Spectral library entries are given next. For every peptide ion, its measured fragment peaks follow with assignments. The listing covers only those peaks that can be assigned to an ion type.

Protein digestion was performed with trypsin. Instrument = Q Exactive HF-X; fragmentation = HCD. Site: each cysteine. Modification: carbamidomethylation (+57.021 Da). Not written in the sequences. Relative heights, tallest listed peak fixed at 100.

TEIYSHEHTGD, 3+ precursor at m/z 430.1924
> 102.057	16 [Imm-E]
> 110.073	55 [Imm-H]
> 134.047	11 [y1+]
> 136.077	64 [Imm-Y]
> 191.069	13 [y2+]
> 203.106	100 [a2+]
> 231.101	47 [b2+]
> 292.115	12 [y3+]
> 391.662	21 [y7++]
> 464.193	13 [y8-H2O++]
> 473.195	51 [y8++]
> 529.733	27 [y9++]
> 585.255	14 [y10-H2O++]
> 695.281	15 [y6+]
> 782.320	37 [y7+]
> 927.370	11 [y8-H2O+]
> 945.380	28 [y8+]
Assignment confidence: almost certain, 99%

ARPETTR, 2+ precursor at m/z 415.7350
> 112.089	6 [Imm-R-NH3]
> 158.095	11 [y1-NH3+]
> 175.122	34 [y1+]
> 211.122	71 [b2-NH3+]
> 228.149	34 [b2+]
> 259.142	6 [y2-NH3+]
> 302.163	35 [y5++]
> 371.700	7 [y6-NH3++]
> 377.220	13 [y3+]
> 406.730	9 [p-H2O++]
> 407.223	8 [p-NH3++]
> 454.247	12 [b4+]
> 555.298	8 [b5+]
> 603.318	100 [y5+]
> 628.352	6 [a6+]
> 656.347	13 [b6+]
Assignment confidence: highly likely, 85%

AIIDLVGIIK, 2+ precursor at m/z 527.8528
> 129.104	4 [y1-H2O+]
> 130.088	2 [y1-NH3+]
> 147.115	7 [y1+]
> 157.136	100 [a2+]
> 185.131	40 [b2+]
> 199.183	4 [int(II-CO)]
> 201.126	4 [int(ID-CO)]
> 213.162	1 [int(LV)]
> 227.179	2 [int(II)]
> 229.121	9 [int(ID)]
> 242.189	1 [y2-H2O+]
> 260.200	9 [y2+]
> 270.185	3 [int(LVG)]
> 284.201	3 [int(GII)]
> 298.217	1 [b3+]
> 328.191	2 [int(DLV)]
> 342.205	6 [int(IID)]
> 355.276	2 [y3-H2O+]
> 373.284	2 [y3+]
> 383.270	2 [int(LVGI)]
> 385.212	8 [int(DLVG)]
> 413.242	5 [b4+]
> 430.308	17 [y4+]
> 435.792	1 [y8++]
> 441.276	1 [int(IDLV)]
> 642.462	19 [y6+]
> 739.486	1 [y7-H2O+]
> 757.491	44 [y7+]
> 852.574	1 [y8-H2O+]
> 870.577	61 [y8+]
Assignment confidence: almost certain, 99%

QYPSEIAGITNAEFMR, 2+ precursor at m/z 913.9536
> 120.083	23 [Imm-F]
> 136.078	14 [Imm-Y]
> 157.099	7 [int(PS-CO)]
> 167.084	10 [int(PS-H2O)]
> 175.122	14 [y1+]
> 185.095	17 [int(PS)]
> 217.085	10 [int(SE)]
> 264.138	85 [a2+]
> 274.122	35 [b2-H2O+]
> 292.133	29 [b2+]
> 296.128	35 [int(PSE-H2O)]
> 312.160	16 [int(SEI-H2O)]
> 314.139	58 [int(PSE)]
> 330.171	11 [int(SEI)]
> 372.159	16 [b3-NH3+]
> 427.225	34 [int(PSEI)]
> 453.234	14 [y3+]
> 498.264	19 [int(PSEIA)]
> 555.287	12 [y10++]
> 582.278	8 [y4+]
> 587.249	8 [b5-H2O+]
> 588.239	14 [b5-NH3+]
> 653.312	8 [y5+]
> 701.325	9 [b6-NH3+]
> 767.359	14 [y6+]
> 768.385	30 [y14++]
> 868.409	56 [y7+]
> 904.947	39 [p-H2O++]
> 905.448	47 [p-NH3++]
> 981.493	15 [y8+]
> 1038.519	85 [y9+]
> 1109.557	100 [y10+]
> 1222.644	34 [y11+]
> 1438.725	11 [y13+]
> 1535.775	59 [y14+]
Assignment confidence: almost certain, 99%